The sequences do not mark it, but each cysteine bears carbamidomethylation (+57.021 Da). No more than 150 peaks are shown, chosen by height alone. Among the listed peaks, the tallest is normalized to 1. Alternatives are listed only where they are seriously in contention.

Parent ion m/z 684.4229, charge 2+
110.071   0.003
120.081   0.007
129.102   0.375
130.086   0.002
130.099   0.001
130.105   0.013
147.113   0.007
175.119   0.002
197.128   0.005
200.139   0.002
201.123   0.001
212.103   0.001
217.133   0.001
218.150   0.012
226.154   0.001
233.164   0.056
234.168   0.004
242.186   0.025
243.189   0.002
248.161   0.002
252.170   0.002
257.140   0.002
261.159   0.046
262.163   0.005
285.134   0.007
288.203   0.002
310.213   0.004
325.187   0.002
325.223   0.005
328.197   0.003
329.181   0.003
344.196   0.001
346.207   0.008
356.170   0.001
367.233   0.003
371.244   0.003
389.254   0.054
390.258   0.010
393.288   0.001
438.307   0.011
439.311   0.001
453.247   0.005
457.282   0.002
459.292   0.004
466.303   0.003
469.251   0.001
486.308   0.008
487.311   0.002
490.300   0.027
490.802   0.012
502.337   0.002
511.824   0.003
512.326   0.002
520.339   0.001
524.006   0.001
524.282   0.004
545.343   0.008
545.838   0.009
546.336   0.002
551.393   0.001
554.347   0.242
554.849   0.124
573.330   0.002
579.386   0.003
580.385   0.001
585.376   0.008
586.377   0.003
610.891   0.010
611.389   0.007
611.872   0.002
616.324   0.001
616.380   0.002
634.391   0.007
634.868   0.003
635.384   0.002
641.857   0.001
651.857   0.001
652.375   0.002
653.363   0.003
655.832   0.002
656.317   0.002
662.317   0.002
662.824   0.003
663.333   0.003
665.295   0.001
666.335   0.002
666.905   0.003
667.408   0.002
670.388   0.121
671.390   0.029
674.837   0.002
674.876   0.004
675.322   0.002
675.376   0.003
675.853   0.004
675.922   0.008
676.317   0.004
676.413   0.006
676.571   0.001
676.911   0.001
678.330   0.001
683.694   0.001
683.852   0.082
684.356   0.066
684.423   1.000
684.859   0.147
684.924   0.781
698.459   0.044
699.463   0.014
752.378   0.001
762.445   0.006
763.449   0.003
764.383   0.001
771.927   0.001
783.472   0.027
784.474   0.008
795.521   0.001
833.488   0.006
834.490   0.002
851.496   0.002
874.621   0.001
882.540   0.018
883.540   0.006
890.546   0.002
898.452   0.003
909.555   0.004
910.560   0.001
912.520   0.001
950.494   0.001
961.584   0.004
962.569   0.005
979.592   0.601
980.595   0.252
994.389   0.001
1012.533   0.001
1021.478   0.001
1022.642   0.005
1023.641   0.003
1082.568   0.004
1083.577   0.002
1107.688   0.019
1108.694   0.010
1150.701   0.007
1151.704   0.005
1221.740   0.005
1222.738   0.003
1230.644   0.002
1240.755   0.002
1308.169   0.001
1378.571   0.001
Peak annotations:
- 684.42: prec++
- 684.92: prec++ iso1
- 979.59: y9+
- 129.10: y1-H2O+
- 980.60: y9+ iso1
- 554.35: y10++
- 554.85: y10++ iso1
- 670.39: y6+
- 233.16: a2+
- 389.25: b3+
- 261.16: b2+
- 698.46: b6+
- 671.39: y6+ iso1
- 490.30: y9++
- 783.47: y7+
- 242.19: internal-LK
- 1107.69: y10+
- 882.54: y8+
- 699.46: b6+ iso1
- 130.11: y1-H2O+ iso1
- 490.80: y9++ iso1
- 218.15: y2+
- 438.31: internal-LKPV
- 1108.69: y10+ iso1
- 610.89: y11++
- 390.26: b3+ iso1
- 545.84: y10-NH3++
- 346.21: y3+
- 486.31: b4+
- 585.38: b5+
- 784.47: y7+ iso1
- 147.11: y1+
- 120.08: imm. F
- 1150.70: b10+
- 634.39: internal-PVIPNI
- 611.39: y11++ iso1
- 883.54: y8+ iso1
- 1022.64: b9+
- 1151.70: b10+ iso1
- 962.57: y9-NH3+
- 262.16: b2+ iso1
- 453.25: internal-PNIQ
- 197.13: internal-PV
- 325.22: internal-KPV
- 1221.74: b11+
- 310.21: internal-PVI
- 459.29: y4+
- 234.17: a2+ iso1
- 909.56: b8+
- 524.28: internal-PNIQA
- 371.24: b3-H2O+
- 328.20: y3-H2O+
- 1222.74: b11+ iso1
- 1023.64: b9+ iso1
- 511.82: b9++
- 586.38: b5+ iso1
- 329.18: y3-NH3+
- 653.36: y6-NH3+
- 546.34: y10-NH3++ iso1
- 200.14: y2-H2O+
- 487.31: b4+ iso1
- 130.09: y1-NH3+
- 325.19: internal-IPN
- 573.33: y5+
- 243.19: internal-LK iso1
- 512.33: b9++ iso1
- 910.56: b8+ iso1
- 226.15: internal-KP
- 212.10: internal-PN
- 439.31: internal-LKPV iso1
- 201.12: y2-NH3+
Interpretation: FLKPVIPNIQAK (0.99)
Elemental formula: C66H110N16O15
Calculated mass: 1366.8337 Da
Error: -1.8 ppm
Cleavages seen: 11 of 11
Neutral mass: 1366.831 Da
Residues whose order the peaks leave open: none

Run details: Sample details: run type: standard. MS/MS fragmentation: HCD. Origin: chemical peptide synthesis.